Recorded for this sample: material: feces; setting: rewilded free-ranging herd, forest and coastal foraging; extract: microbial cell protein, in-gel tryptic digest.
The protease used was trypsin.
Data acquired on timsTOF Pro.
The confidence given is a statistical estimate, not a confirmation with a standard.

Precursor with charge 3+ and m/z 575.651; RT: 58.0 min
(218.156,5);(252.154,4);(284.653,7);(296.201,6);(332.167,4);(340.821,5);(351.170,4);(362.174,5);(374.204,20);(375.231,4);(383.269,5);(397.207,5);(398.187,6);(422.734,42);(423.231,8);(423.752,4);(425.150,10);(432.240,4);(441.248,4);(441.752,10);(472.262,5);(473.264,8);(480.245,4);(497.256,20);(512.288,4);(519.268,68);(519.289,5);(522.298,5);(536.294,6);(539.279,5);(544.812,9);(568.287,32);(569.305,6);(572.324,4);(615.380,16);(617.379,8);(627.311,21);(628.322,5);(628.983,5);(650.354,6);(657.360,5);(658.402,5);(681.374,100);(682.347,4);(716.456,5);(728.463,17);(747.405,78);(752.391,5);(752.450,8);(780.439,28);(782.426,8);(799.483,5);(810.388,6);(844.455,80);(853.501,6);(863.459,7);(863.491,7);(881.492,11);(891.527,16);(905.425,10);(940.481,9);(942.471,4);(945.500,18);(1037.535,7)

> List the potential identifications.
HLM[Oxidation]VALVTPPAVFDAK
Confidence: 0.99
Other contenders: none close

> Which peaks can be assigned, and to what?
b5++ 284.653 | internal VFD 362.174 | y7++ 374.204 | internal VALV 383.269 | b3 398.187 | y8++ 422.734 | b8-H2O++ 432.240 | b8++ 441.248 | y9++ 473.264 | y4 480.245 | b4 497.256 | internal PPAVF 512.288 | b5 568.287 | b6-CH4SO 617.379 | internal PPAVFD 627.311 | y6 650.354 | b6 681.374 | y7 747.405 | a7 752.450 | b7 780.439 | y8 844.455 | a8 853.501 | b8-H2O 863.491 | b8 881.492 | y9 945.500

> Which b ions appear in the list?
b3, b4, b5, b6, b7 and b8.

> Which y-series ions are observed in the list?
y4, y6, y7, y8 and y9.